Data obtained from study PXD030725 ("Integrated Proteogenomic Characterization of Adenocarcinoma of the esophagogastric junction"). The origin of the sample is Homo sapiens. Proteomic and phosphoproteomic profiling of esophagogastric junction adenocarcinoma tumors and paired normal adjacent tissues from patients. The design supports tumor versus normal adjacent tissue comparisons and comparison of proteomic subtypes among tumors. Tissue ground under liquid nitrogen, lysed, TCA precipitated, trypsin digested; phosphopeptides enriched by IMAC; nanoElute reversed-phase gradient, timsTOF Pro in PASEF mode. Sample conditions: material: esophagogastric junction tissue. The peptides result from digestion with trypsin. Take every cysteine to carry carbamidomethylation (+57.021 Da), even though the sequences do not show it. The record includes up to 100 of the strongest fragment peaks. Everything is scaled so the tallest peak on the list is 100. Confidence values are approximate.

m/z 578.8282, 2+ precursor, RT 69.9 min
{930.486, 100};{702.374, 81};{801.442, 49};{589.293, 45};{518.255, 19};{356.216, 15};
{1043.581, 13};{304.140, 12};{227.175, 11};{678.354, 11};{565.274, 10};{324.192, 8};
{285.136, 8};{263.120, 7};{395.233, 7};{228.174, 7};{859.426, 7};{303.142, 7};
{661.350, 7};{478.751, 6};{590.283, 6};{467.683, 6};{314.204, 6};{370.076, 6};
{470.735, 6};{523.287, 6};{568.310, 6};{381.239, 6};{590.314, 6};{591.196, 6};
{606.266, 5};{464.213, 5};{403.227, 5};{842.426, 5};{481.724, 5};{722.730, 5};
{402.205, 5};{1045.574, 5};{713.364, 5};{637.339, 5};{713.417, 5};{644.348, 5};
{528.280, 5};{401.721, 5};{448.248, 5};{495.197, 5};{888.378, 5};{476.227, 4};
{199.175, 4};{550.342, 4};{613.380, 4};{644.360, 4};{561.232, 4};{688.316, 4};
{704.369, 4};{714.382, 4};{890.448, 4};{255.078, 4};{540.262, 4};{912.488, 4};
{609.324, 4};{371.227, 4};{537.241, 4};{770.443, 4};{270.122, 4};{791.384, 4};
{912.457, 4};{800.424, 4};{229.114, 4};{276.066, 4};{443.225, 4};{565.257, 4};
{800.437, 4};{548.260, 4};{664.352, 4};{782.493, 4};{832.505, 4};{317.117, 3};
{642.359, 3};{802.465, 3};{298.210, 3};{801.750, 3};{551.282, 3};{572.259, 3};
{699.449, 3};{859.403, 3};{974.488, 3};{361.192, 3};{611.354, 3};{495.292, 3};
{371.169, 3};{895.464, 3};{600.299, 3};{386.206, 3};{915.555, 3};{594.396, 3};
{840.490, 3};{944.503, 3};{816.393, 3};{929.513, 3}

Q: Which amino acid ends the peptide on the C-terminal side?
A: Arginine (R)

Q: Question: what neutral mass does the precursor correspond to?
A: 1155.642 Da = 2 × (m/z − 1.00728).

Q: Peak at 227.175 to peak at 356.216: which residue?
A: A gap of 129.041 fits glutamate (E), residue mass 129.043.

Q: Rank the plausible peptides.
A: LLEVLADLDR
ID confidence: 99%

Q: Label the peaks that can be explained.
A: 403.227 is y3 | 518.255 is y4 | 589.293 is y5 | 702.374 is y6 | 801.442 is y7 | 930.486 is y8 | 1043.581 is y9 | 227.175 is b2 | 356.216 is b3 | 386.206 is y3-NH3 | 572.259 is y5-NH3 | 912.488 is y8-H2O